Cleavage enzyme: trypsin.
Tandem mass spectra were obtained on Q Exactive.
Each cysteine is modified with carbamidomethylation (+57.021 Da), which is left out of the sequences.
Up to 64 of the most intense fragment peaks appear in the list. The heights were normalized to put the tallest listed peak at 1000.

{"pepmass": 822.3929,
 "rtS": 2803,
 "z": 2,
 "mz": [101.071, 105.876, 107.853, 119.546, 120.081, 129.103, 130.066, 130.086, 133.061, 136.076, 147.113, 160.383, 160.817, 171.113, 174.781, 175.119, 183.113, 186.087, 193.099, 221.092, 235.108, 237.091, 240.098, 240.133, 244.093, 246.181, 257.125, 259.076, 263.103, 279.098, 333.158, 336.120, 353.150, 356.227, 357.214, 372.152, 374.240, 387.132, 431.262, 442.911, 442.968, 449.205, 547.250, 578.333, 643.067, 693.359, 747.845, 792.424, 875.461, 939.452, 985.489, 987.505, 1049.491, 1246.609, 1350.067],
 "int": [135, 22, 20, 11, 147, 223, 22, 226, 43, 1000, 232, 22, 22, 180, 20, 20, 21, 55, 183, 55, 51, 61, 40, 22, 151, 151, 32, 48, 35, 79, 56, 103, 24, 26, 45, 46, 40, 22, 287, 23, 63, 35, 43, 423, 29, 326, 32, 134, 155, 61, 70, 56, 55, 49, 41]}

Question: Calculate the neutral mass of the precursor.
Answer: It comes to 1642.771 Da, via (m/z − 1.00728) × 2.

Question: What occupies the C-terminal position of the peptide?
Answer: Residue: lysine (K).

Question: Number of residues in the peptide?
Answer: Peptide length = 14 residues.

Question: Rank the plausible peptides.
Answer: IGYDQQM(+15.99)VDFGQVK, 99%

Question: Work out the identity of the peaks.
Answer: [(147.113, "y1"), (246.181, "y2"), (374.240, "y3"), (431.262, "y4"), (578.333, "y5"), (693.359, "y6"), (792.424, "y7"), (939.452, "y8"), (171.113, "b2"), (449.205, "b4"), (129.103, "y1-H2O"), (130.086, "y1-NH3"), (356.227, "y3-H2O"), (357.214, "y3-NH3"), (875.461, "y8-CH4SO"), (1246.609, "y11-CH4SO"), (186.087, "internal-GQ"), (193.099, "internal-GY-CO"), (221.092, "internal-GY"), (235.108, "internal-DF-CO"), (244.093, "internal-DQ"), (257.125, "internal-QQ"), (263.103, "internal-DF"), (279.098, "internal-YD"), (333.158, "internal-FGQ"), (336.120, "internal-GYD"), (372.152, "internal-DQQ"), (101.071, "immonium Q"), (120.081, "immonium F"), (136.076, "immonium Y")]

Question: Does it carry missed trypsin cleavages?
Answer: No missed sites.

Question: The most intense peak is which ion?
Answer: The signal at m/z 136.076 corresponds to immonium Y, namely the immonium ion of tyrosine.

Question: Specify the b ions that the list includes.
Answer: b2 and b4.